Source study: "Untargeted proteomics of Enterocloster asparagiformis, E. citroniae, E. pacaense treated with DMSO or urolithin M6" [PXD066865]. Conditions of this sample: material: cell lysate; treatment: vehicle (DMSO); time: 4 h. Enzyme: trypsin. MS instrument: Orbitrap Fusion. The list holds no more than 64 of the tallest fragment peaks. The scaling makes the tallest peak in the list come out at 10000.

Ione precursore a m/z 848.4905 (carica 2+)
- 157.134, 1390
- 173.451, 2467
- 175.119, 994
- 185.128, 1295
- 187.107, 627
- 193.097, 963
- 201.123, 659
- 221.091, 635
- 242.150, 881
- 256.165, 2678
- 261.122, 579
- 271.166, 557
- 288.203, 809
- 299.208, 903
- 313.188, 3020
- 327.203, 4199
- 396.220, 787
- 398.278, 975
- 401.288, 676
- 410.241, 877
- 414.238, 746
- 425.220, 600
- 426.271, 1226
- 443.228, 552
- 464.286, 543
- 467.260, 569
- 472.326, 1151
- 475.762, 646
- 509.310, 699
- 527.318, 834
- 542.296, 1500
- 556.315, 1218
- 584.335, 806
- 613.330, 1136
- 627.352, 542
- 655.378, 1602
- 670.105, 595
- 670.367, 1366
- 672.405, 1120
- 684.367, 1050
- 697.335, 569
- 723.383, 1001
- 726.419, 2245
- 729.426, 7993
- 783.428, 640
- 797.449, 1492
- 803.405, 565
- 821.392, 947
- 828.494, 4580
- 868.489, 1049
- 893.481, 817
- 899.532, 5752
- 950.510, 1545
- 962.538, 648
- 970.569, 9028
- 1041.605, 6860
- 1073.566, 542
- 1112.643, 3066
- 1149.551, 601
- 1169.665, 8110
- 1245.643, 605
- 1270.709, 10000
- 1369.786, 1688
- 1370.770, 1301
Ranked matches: {"AIAAVTGAAAAVGAEAILR": 0.99}
Formula: C74H130N22O23
Precursor mass error: -0.9 ppm
Explained intensity: 76%
Bond coverage: 16 of 18
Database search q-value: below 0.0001
Protein match: Amidohydrolase (CLOSTASPAR_00579, C0CUD0)
Residues: 260-278
Organism: [Clostridium] asparagiforme
Measured neutral mass: 1694.966 Da
Order taken from the database: A1-I2, A14-E15
Peak assignments: 157.134 = a2, 175.119 = y1, 185.128 = b2, 201.123 = int(VT), 242.150 = int(AAV), 256.165 = b3, 288.203 = y2, 299.208 = a4, 313.188 = int(AAAV), 327.203 = b4, 398.278 = a5, 401.288 = y3, 426.271 = b5, 472.326 = y4, 509.310 = b6-H2O, 527.318 = b6, 584.335 = b7, 627.352 = y14-NH3^2, 655.378 = b8, 672.405 = y6, 726.419 = b9, 729.426 = y7, 797.449 = b10, 828.494 = y8, 868.489 = b11, 899.532 = y9, 970.569 = y10, 1041.605 = y11, 1112.643 = y12, 1169.665 = y13, 1270.709 = y14, 1369.786 = y15